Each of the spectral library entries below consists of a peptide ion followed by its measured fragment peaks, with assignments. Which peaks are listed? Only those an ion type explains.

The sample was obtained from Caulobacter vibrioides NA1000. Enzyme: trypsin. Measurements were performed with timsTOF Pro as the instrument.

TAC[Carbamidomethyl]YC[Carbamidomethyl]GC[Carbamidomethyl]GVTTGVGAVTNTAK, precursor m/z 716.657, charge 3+
228.13 <32> (int VGA)
317.14 <74> (int TNT)
319.19 <46> (y3)
333.12 <150> (b3)
416.22 <52> (y4-NH3)
433.24 <35> (y4)
496.19 <72> (b4)
517.26 <38> (y5-NH3)
534.29 <194> (y5)
628.22 <51> (a5)
633.36 <305> (y6)
638.20 <48> (b5-H2O)
656.22 <86> (b5)
704.39 <223> (y7)
743.40 <50> (y8-H2O)
761.41 <999> (y8)
860.49 <280> (y9)
912.28 <108> (b8-H2O)
917.51 <315> (y10)
930.29 <101> (b8)
1001.36 <104> (a9)
1018.55 <85> (y11)
1029.36 <185> (b9)
1119.59 <76> (y12)
1130.40 <100> (b10)
1213.44 <74> (b11-H2O)
1288.46 <37> (b12)
Match confidence: 99%

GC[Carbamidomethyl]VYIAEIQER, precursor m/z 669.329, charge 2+
218.06 <77> (b2)
277.15 <28> (int YI)
289.13 <24> (a3)
304.16 <20> (y2)
317.13 <238> (b3)
376.22 <16> (int VYI)
414.21 <12> (y3-H2O)
415.20 <12> (y3-NH3)
423.17 <17> (int C[Carbamidomethyl]VY)
432.22 <136> (y3)
452.20 <52> (a4)
477.23 <13> (int YIAE)
480.19 <254> (b4)
502.27 <33> (y8-H2O++)
511.26 <20> (y8++)
545.30 <218> (y4)
560.81 <14> (y9++)
565.28 <97> (a5)
593.27 <106> (b5)
660.33 <15> (p-H2O++)
664.31 <43> (b6)
674.35 <356> (y5)
727.37 <38> (y6-H2O)
745.38 <999> (y6)
775.34 <22> (b7-H2O)
793.36 <23> (b7)
858.47 <505> (y7)
906.44 <32> (b8)
1021.53 <577> (y8)
1120.60 <185> (y9)
Match confidence: 99%

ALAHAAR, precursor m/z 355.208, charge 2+
229.13 <82> (y2-NH3)
299.18 <99> (y3-H2O)
317.19 <131> (y3)
454.26 <999> (y4)
464.26 <82> (b5)
508.27 <129> (y5-NH3)
525.29 <591> (y5)
Match confidence: 95%

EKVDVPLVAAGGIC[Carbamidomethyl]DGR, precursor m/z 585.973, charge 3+
232.14 <55> (y2)
310.65 <72> (y5++)
347.16 <87> (y3)
367.67 <62> (y7++)
391.22 <71> (b7++)
454.23 <84> (b4-H2O)
507.20 <423> (y4)
571.31 <91> (b5)
620.28 <69> (y5)
650.34 <69> (b6-H2O)
668.36 <224> (b6)
677.30 <286> (y6)
734.33 <999> (y7)
781.45 <421> (b7)
787.36 <60> (y8-H2O)
805.37 <245> (y8)
876.39 <262> (y9)
880.51 <62> (b8)
951.56 <101> (b9)
Match confidence: 99%

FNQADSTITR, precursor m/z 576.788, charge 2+
243.11 <79> (int NQ)
245.09 <58> (b2-NH3)
262.11 <138> (b2)
276.17 <163> (y2)
373.15 <67> (b3-NH3)
389.25 <83> (y3)
490.30 <208> (y4)
503.26 <80> (y9++)
559.22 <68> (b5-NH3)
568.27 <204> (p-NH3++)
692.36 <999> (y6)
747.30 <69> (b7-NH3)
763.40 <850> (y7)
873.44 <257> (y8-H2O)
891.45 <756> (y8)
Match confidence: 99%